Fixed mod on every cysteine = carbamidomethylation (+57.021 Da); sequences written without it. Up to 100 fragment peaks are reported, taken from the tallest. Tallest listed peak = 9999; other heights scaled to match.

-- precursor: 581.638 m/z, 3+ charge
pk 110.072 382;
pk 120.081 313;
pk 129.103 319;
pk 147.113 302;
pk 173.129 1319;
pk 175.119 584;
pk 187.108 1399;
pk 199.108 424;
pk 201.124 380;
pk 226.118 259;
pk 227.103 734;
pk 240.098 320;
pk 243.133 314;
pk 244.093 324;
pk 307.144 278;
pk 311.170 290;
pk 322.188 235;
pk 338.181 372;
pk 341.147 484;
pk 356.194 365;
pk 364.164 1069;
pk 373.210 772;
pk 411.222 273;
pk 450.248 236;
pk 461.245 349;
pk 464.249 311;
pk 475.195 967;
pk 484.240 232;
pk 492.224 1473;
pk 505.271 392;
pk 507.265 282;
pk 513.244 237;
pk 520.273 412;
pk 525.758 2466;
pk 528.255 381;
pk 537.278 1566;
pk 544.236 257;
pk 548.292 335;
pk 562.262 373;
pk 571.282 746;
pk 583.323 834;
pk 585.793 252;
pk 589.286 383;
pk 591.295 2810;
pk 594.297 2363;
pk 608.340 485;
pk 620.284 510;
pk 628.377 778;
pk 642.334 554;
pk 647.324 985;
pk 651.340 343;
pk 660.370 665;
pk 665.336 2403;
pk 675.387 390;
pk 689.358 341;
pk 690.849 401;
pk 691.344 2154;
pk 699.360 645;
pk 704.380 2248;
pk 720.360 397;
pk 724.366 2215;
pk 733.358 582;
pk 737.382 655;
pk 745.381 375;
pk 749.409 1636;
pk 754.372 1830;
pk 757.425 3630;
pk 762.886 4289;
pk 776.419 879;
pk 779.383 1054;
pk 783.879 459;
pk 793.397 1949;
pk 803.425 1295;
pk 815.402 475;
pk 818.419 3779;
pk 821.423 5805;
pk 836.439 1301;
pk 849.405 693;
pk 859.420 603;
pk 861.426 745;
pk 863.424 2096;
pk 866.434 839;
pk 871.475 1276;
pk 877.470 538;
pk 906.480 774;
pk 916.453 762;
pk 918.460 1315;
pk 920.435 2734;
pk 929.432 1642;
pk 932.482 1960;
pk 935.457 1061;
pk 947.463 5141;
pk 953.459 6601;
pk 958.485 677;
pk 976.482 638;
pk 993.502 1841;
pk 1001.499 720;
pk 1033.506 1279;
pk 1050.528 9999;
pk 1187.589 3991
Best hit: SIQQVHGSLQQSFQR
Match probability: 0.98
Modifications: none; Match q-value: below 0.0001; From protein: Uncharacterized protein (BN1205_070140, A0A125YG06); Residues: 1524-1538; Neutral mass: 1741.892 Da; Residues the ladder does not order: S1-I2, Q3-V5, F13-Q14
Assigned peaks:
110.072  immonium H
120.081  immonium F
173.129  a2
175.119  y1
201.124  b2
311.170  b3-H2O
338.181  b6-H2O++
356.194  internal QQV
450.248  y3
537.278  y4
585.793  y10-NH3++
594.297  y10++
647.324  b12++
665.336  y5
699.360  y12-NH3++
733.358  b7-NH3
762.886  y13-H2O++
793.397  y6
906.480  y7
932.482  b9-H2O
976.482  y8-NH3
993.502  y8
1033.506  y9-NH3
1050.528  y9
1187.589  y10
Probably co-isolated: DVENLVQGCK, 2+, precursor 581.28. Ions: y1 147.113, y2 307.144, y3 364.164, y4 492.224, y5 591.295, y6 704.380, y7 818.419, y8 947.463

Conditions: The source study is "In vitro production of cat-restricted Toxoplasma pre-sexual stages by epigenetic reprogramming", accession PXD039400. The study's record names Homo sapiens and Toxoplasma gondii RH. The proteins were cleaved with trypsin. Measurements were performed with Q Exactive HF as the instrument.